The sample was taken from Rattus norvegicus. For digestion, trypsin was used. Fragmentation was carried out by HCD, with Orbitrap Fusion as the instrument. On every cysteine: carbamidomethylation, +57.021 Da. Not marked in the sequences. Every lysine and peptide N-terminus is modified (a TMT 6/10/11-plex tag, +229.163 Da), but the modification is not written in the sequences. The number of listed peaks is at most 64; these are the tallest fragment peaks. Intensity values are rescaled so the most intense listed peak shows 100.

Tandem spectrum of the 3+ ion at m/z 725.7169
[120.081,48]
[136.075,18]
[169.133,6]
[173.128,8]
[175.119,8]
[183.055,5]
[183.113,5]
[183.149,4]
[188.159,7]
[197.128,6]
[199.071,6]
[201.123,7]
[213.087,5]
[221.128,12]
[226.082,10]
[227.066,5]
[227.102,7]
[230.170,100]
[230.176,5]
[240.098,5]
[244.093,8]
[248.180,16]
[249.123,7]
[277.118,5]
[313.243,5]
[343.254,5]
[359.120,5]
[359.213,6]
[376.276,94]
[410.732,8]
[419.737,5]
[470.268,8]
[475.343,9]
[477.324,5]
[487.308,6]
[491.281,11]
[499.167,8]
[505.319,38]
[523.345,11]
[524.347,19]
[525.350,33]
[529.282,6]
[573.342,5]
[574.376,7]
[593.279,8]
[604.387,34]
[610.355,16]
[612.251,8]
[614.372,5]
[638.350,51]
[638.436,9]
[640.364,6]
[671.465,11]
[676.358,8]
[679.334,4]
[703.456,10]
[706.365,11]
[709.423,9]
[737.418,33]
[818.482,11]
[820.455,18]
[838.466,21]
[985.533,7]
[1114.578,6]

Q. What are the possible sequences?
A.
* GFGFVTFENEDVVEK (99%)

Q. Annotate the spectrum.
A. y1 at 376.276; y2 at 505.319; y3 at 604.387; y4 at 703.456; y5 at 818.482; b3 at 491.281; b4 at 638.350; b5 at 737.418; b6 at 838.466; b7 at 985.533; b8 at 1114.578; y2-H2O at 487.308; b6-H2O at 820.455; a4 at 610.355; a5 at 709.423; VT-CO internal at 173.128; VT-H2O internal at 183.113; VT internal at 201.123; TF-CO internal at 221.128; EN-H2O internal at 226.082; EN internal at 244.093; TF internal at 249.123; FE internal at 277.118; NED internal at 359.120; F immonium at 120.081; tag ion at 230.170

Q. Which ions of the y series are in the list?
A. y1, y2, y3, y4 and y5.

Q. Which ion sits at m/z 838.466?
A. For m/z 838.466, the assignment is b6: the first 6 residues (GFGFVT), charge 1+.

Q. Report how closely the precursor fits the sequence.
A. We calculate m/z 725.7173, so the error is -0.6 ppm.